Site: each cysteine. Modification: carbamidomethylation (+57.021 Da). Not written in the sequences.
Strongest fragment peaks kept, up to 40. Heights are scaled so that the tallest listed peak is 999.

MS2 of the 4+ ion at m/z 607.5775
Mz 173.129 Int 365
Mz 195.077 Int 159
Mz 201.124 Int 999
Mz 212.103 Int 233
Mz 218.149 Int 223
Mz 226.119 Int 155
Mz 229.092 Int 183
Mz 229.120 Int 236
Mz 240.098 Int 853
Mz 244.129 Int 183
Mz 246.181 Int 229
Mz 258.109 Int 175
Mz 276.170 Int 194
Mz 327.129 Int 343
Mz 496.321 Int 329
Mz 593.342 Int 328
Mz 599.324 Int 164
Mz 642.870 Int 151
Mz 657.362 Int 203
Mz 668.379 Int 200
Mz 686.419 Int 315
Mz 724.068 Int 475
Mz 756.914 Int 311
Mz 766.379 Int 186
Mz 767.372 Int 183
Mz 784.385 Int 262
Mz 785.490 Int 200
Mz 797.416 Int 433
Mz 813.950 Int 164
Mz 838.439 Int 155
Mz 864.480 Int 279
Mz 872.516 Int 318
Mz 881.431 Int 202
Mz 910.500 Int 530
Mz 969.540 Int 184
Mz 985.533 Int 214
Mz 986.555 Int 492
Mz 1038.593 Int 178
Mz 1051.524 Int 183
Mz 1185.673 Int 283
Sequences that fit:
1) EQSLDKTINNVFKLEGDHLVK: 99%
Mods: none
Theoretical neutral mass: 2426.2805 Da
Error: +0.1 ppm
Matched intensity: 67%
Bond coverage: 11 of 20
From protein: Secretory-abundant heat soluble protein 2 (SAHS2, J7MAN2)
Position in protein: 137-157
Protein's organism: Ramazzottius varieornatus
Observed mass: 2426.281 Da
Residues the ladder does not order: E1-Q2, S3-L4, D5-I8, G16-D17, H18-L19, V20-K21
Explained peaks:
173.129  internal-SL-CO
201.124  internal-SL
229.092  internal-NN
229.120  internal-LD
240.098  b2-H2O
244.129  internal-DK
246.181  y2
258.109  b2
276.170  internal-FK
327.129  b3-H2O
496.321  y4
593.342  y10 2+
642.870  y11 2+
657.362  y17 3+
668.379  y6
724.068  y19 3+
756.914  y13 2+
784.385  b7-H2O
797.416  y7
910.500  y8
985.533  y17 2+
1038.593  y9
1185.673  y10

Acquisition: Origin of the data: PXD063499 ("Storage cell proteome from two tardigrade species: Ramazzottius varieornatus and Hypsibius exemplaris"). Organisms in this study: Ramazzottius varieornatus and Hypsibius exemplaris. Experimental condition: material: storage cells; treatment: starved 48 h. The peptides come from proteins digested with trypsin. The instrument was Orbitrap Exploris 480, and the fragmentation method was HCD.